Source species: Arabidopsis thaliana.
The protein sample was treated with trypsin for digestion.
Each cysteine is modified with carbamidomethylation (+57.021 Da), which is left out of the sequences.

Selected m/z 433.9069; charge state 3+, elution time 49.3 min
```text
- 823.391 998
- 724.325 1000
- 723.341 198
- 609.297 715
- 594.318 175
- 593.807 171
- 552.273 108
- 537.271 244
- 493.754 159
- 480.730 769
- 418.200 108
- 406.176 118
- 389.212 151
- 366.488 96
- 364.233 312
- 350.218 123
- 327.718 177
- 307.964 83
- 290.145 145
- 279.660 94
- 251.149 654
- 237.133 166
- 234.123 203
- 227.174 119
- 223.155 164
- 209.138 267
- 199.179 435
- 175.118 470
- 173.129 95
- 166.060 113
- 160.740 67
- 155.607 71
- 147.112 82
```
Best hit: ILLHVN[Deamidated]GYVDR (0.99)
Molecular formula: C59H94N16O17; Cleavages seen: 10 of 10; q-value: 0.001; Precursor neutral mass: 1298.699 Da
Identified fragments: [(724.325, "y6"), (823.391, "y7"), (480.730, "y8++"), (609.297, "y5"), (251.149, "int(LH)"), (175.118, "y1"), (199.179, "a2"), (364.233, "int(LLH)"), (209.138, "int(HV-CO)"), (537.271, "y9++"), (593.807, "y10++"), (237.133, "int(HV)"), (223.155, "int(LH-CO)"), (389.212, "y3"), (290.145, "y2"), (350.218, "int(LHV)"), (227.174, "b2"), (552.273, "y4")]